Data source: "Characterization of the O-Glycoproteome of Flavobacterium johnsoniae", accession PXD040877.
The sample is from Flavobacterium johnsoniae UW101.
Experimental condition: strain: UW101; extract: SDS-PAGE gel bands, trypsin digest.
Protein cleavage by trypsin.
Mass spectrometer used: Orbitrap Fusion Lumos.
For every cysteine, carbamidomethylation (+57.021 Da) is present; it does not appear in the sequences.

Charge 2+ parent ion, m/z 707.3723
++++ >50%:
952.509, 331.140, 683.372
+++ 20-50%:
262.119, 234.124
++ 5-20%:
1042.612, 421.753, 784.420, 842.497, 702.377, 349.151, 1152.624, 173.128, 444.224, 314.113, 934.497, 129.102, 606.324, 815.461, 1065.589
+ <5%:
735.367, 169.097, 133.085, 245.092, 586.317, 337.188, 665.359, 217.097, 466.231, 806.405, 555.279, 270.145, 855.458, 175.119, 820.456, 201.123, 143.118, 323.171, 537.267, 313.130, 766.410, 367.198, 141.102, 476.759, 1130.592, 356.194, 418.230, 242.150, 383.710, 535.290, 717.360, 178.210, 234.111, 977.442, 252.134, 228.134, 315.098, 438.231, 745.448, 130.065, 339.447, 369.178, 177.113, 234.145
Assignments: y4 = 418.230, y6 +PA = 586.317, y7 +P = 683.372, y8 +T = 784.420, y9 +A = 855.458, y10 +P = 952.509, y10²⁺ = 476.759, y11 +L = 1065.589, y12 +S = 1152.624, b2 +NF = 262.119, b3 +S = 349.151, y1-H2O = 129.102, y2-NH3 = 201.123, y7-H2O = 665.359, y8-H2O = 766.410, y8-H2O²⁺ = 383.710, y10-H2O = 934.497, b2-NH3 = 245.092, b3-H2O = 331.140, b4-H2O = 444.224, a2 = 234.124, int PA-CO = 141.102, int PA = 169.097, int PAT-H2O = 252.134, int PAT = 270.145, int PPAA = 337.188, int PATP = 367.198, int PAAE = 369.178, int PPAAE = 466.231, int PATPPA = 535.290, int PPAAEA = 537.267
Match: NFSLPATPPAAEAK (99%)
Modifications: none | Theoretical neutral mass: 1412.7300 Da | Mass error: +0.0 ppm | Intensity explained: 75% | Cleavages seen: 8 of 13 | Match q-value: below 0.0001 | Source protein: PKD domain containing protein (Fjoh_2080, A5FI55) | Position in protein: 171-184 | Precursor neutral mass: 1412.730 Da | Residues the ladder does not order: N1-F2, P9-A10, A11-K14